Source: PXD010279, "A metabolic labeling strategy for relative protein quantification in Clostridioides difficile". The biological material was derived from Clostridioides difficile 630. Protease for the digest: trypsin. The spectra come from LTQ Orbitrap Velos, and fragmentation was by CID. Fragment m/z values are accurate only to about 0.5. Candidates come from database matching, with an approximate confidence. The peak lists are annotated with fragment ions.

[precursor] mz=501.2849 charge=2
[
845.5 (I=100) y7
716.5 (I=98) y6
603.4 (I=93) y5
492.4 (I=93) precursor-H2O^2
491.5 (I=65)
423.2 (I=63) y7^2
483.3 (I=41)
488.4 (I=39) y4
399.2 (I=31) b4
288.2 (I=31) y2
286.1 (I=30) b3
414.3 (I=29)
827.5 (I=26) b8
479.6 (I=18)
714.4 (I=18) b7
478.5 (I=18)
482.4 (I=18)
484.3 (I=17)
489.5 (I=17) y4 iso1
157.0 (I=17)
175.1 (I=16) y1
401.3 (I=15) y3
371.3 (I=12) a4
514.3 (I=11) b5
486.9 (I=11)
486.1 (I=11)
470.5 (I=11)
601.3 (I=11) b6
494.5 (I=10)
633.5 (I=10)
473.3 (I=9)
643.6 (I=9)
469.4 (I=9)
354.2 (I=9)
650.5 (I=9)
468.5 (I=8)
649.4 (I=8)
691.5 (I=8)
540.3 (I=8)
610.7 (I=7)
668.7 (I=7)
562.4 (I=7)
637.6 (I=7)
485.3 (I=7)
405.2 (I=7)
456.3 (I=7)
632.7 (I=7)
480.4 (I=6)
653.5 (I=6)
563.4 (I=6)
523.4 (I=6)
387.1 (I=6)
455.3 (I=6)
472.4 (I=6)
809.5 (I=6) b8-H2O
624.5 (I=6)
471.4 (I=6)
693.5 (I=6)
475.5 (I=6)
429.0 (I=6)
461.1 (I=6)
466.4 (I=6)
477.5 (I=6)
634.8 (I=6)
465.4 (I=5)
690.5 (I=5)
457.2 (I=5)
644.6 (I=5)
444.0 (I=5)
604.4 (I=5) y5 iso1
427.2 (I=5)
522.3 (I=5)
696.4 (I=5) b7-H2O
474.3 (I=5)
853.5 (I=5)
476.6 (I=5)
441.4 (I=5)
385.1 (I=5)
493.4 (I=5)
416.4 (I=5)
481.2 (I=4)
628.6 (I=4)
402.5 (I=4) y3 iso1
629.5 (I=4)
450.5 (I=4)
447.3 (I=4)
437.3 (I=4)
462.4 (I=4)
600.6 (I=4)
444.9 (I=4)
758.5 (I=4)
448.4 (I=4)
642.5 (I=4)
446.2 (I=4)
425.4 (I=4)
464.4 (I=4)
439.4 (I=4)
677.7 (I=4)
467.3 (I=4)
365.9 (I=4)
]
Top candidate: GVEIDSIIR (0.99)
Modifications: none
Chemical formula: C43H76N12O15
Precursor mass error: -0.1 ppm
Intensity explained: 53%
Backbone bonds with an ion: 7 of 8
Species: Clostridioides difficile
Order not shown by the fragments: G1-V2